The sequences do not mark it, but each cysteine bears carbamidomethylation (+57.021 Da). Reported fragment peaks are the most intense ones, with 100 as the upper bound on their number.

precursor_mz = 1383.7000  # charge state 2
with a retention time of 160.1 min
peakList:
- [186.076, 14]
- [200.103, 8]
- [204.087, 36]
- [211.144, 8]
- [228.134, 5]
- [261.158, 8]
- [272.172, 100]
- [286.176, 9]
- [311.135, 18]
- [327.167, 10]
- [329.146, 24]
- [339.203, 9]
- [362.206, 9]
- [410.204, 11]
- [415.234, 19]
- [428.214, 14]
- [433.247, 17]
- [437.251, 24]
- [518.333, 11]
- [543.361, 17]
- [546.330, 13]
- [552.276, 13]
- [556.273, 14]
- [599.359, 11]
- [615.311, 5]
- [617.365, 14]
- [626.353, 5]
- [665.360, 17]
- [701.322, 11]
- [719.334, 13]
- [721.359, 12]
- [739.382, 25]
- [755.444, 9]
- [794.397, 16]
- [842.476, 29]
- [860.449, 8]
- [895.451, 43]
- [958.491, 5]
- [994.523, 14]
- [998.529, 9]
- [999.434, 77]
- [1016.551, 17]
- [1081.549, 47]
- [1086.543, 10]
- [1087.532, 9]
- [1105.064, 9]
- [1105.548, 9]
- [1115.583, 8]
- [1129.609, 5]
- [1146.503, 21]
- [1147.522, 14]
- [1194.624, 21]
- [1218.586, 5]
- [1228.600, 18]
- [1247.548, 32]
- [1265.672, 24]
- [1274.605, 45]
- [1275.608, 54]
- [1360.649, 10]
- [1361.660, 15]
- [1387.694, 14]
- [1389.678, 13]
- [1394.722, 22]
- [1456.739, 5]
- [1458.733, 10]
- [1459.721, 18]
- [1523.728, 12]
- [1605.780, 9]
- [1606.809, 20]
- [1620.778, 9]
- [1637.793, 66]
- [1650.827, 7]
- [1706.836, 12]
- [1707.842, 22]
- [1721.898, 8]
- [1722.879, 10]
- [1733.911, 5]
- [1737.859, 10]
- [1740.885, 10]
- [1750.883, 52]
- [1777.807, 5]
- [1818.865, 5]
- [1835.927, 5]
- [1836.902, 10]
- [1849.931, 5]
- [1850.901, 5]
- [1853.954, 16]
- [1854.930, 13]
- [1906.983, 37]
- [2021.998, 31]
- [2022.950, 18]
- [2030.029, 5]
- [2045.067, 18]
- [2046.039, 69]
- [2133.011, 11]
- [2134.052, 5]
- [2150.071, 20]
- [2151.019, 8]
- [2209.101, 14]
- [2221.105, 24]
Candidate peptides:
1. FLTALAQDGVINEEALSVTELDRVY | 90%
Chemical formula: C123H196N30O42 | Calculated mass: 2765.4123 Da | Mass error: -9.7 ppm | Cleavages seen: 20 of 24 | Source protein: Programmed cell death 6-interacting protein (PDCD6IP, Q8WUM4) | Protein's organism: Homo sapiens | Precursor neutral mass: 2765.385 Da | Residues whose order the peaks leave open: F1-L2, N12-E13, R23-Y25
Interpreted peaks: b2 261.158, int. LTA 286.176, b3 362.206, b4-H2O 415.234, int. LAQD 428.214, b4 433.247, y3 437.251, a5 518.333, b5 546.330, y4 552.276, b6-H2O 599.359, b6 617.365, y5 665.360, y6 794.397, b8 860.449, y7 895.451, y8 994.523, b10-H2O 998.529, b10 1016.551, y9 1081.549, b11 1129.609, y10 1194.624, y11 1265.672, y12 1394.722, y14-NH3 1620.778, y14 1637.793, y15 1750.883, y16 1849.931, b18-H2O 1853.954, b18-NH3 1854.930, y17 1906.983, y18 2021.998, y19-NH3 2133.011, y19 2150.071, y20 2221.105

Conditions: Source organism: Homo sapiens. Sample details: run type: fraction series; material: cell lysate tryptic digest; method: 2D SCX-RP UHPLC-MS/MS, long gradients; fraction: SCX 20 mM salt step. Fragmentation method: HCD.